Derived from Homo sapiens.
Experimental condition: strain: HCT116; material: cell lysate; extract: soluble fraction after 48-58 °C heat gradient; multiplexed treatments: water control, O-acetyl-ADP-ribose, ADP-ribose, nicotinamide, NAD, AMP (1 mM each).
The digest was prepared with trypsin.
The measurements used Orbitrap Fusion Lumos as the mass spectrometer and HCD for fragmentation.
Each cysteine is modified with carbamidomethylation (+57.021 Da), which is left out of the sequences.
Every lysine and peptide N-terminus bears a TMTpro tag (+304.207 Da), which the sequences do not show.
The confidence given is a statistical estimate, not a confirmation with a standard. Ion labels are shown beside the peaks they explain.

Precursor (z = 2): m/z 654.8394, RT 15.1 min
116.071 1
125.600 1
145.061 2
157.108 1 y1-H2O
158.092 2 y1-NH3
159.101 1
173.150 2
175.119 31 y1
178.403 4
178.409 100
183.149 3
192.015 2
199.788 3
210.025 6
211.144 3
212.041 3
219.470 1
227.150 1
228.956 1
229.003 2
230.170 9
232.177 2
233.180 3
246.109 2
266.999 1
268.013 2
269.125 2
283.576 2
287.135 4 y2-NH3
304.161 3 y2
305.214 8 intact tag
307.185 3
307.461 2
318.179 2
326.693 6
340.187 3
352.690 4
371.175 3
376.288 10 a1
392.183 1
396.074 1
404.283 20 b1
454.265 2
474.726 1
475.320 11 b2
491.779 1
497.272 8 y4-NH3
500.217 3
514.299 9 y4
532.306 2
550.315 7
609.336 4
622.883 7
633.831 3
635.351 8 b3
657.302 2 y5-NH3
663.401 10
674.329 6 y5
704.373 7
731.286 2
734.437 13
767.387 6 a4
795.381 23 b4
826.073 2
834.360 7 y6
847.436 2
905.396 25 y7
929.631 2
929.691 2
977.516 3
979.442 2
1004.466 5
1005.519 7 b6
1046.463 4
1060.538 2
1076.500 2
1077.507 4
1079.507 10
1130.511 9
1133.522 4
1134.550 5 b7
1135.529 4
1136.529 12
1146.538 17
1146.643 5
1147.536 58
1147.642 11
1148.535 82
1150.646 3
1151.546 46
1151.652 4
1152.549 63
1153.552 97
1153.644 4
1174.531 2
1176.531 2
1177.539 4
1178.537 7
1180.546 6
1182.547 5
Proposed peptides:
1. VACCPLER (confident)
PTMs: only the fixed ones | Molecular formula: C48[13C]7H94N14[15N]2O16S2 | Calculated mass: 1307.6651 Da | Bonds covered: 6 of 7 | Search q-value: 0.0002 | From protein: Condensin complex subunit 1 (NCAPD2, Q15021) | Residues: 764-771 | Measured neutral mass: 1307.664 Da | Order not shown by the fragments: P5-L6